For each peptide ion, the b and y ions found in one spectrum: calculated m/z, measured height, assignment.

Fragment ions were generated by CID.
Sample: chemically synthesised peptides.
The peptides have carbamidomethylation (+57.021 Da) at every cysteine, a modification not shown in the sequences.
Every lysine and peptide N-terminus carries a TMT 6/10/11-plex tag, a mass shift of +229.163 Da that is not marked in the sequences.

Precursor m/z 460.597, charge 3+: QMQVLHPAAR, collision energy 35
175.12	40	y(1)
207.63	20	y(4)++
246.16	10	y(2)
276.16	90	y(5)++
317.19	20	y(3)
332.70	30	y(6)++
358.23	110	b(1)
382.23	20	y(7)++
414.25	999	y(4)
446.26	100	y(8)++
483.77	310	b(6)++
489.27	70	b(2)
511.78	10	y(9)++
532.30	10	b(7)++
551.30	390	y(5)
567.82	20	b(8)++
603.34	70	b(9)++
617.33	190	b(3)
664.39	110	y(6)
716.40	270	b(4)
763.46	30	y(7)
829.48	360	b(5)

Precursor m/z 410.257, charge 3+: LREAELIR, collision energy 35
175.12	390	y(1)
201.15	20	y(3)++
250.18	270	b(2)++
288.20	160	y(2)
301.19	240	y(5)++
314.70	260	b(3)++
343.25	90	b(1)
350.22	80	b(4)++
414.74	400	b(5)++
443.76	10	y(7)++
471.28	999	b(6)++
527.83	969	b(7)++
530.33	260	y(4)
601.37	180	y(5)
730.41	80	y(6)
828.48	20	b(5)
941.56	110	b(6)

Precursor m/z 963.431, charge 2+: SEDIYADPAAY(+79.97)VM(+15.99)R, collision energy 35
446.24	20	b(2)
561.27	200	b(3)
674.36	70	b(4)
735.29	10	y(5)
805.33	20	y(13)++
806.33	20	y(6)
837.42	70	b(5)
903.38	639	y(7)
908.46	80	b(6)
1018.41	30	y(8)
1023.48	999	b(7)
1089.44	30	y(9)
1191.57	20	b(9)
1252.51	40	y(10)
1262.61	20	b(10)
1365.59	70	y(11)
1480.62	10	y(12)